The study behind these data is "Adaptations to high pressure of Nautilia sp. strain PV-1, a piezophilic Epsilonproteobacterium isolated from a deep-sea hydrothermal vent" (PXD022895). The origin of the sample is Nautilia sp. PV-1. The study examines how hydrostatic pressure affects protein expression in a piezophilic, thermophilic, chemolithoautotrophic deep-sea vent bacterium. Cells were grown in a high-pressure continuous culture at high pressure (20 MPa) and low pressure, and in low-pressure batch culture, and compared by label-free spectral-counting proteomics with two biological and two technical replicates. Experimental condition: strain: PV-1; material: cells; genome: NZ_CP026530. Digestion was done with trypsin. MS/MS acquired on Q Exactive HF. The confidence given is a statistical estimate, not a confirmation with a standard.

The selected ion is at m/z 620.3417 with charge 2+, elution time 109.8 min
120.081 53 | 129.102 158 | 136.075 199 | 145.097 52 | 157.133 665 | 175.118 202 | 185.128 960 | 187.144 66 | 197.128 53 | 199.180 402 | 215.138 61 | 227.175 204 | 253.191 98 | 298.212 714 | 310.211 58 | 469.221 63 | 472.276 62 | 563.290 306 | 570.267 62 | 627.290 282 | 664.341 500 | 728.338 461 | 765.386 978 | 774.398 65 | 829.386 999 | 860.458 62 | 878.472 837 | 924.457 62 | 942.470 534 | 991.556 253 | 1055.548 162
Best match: ALILTTGTFM[Oxidation]R
Assignment confidence: 99%
PTMs: oxidation on M10
Calculated monoisotopic mass: 1238.6693 Da
Error: -0.4 ppm
Intensity explained: 92%
Cleavages seen: 8 of 10
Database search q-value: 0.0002
From protein: tRNA uridine 5-carboxymethylaminomethyl modification enzyme MnmG (mnmG, B9L7W7)
Protein positions: 147-157
Observed mass: 1238.669 Da
What each peak is: y7 = 829.386 | y7-CH4SO = 765.386 | b2 = 185.128 | y8-CH4SO = 878.472 | b3 = 298.212 | a2 = 157.133 | y8 = 942.470 | y6-CH4SO = 664.341 | y6 = 728.338 | int(LI-CO) = 199.180 | y5-CH4SO = 563.290 | y5 = 627.290 | y9-CH4SO = 991.556 | int(LI) = 227.175 | y1 = 175.118 | y9 = 1055.548 | int(LT-CO) = 187.144 | y3 = 469.221 | y4 = 570.267 | y8-H2O = 924.457 | int(LT) = 215.138 | immonium F = 120.081 | int(LT-H2O) = 197.128